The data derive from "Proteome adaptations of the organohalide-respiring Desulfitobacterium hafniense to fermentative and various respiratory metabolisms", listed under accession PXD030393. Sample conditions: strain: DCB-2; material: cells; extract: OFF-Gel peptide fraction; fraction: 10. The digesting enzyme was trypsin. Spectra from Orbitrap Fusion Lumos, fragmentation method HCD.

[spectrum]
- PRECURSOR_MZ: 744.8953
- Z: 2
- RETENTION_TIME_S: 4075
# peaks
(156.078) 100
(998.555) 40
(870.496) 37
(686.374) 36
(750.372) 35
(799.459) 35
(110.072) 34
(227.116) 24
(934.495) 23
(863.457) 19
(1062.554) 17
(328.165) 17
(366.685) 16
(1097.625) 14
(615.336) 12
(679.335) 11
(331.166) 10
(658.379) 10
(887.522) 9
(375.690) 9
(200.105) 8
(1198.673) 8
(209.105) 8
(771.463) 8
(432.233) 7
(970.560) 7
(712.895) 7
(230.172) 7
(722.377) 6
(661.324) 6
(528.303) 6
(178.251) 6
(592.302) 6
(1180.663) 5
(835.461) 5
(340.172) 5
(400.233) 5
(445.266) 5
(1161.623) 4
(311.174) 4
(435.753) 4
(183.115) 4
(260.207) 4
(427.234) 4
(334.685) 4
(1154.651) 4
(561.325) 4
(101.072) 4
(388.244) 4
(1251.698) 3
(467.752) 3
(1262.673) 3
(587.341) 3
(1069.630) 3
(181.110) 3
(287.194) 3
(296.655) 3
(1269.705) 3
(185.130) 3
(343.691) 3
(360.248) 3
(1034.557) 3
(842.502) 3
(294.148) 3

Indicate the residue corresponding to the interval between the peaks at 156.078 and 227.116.
They sit 71.038 apart, and that matches alanine (A) (residue mass 71.037).

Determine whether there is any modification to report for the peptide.
Yes. Present: a TMT 6/10/11-plex tag on the N-terminus and oxidation on M4.

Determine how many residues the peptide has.
13 residues long.

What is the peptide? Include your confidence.
[+229.1629]-GTGM[+15.9949]SALAQVTAH, 0.99

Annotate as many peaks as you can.
* 101.072 = immonium Q
* 110.072 = immonium H
* 156.078 = y1
* 185.130 = int AL
* 200.105 = int AQ
* 209.105 = y2-H2O
* 227.116 = y2
* 230.172 = intact tag
* 287.194 = b1
* 328.165 = y3
* 360.248 = a2
* 388.244 = b2
* 427.234 = y4
* 445.266 = b3
* 528.303 = b4-CH4SO
* 592.302 = b4
* 615.336 = b5-CH4SO
* 661.324 = b5-H2O
* 679.335 = b5
* 686.374 = b6-CH4SO
* 712.895 = precursor-CH4SO++
* 722.377 = a6
* 750.372 = b6
* 799.459 = b7-CH4SO
* 835.461 = a7
* 863.457 = b7
* 870.496 = b8-CH4SO
* 934.495 = b8
* 998.555 = b9-CH4SO
* 1034.557 = a9
* 1062.554 = b9
* 1097.625 = b10-CH4SO
* 1161.623 = b10
* 1198.673 = b11-CH4SO
* 1262.673 = b11
* 1269.705 = b12-CH4SO

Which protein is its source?
UDP-N-acetylmuramate--L-alanine ligase (murC, Q24ZG1), residues 12 to 24.

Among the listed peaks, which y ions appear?
y1, y2, y3 and y4.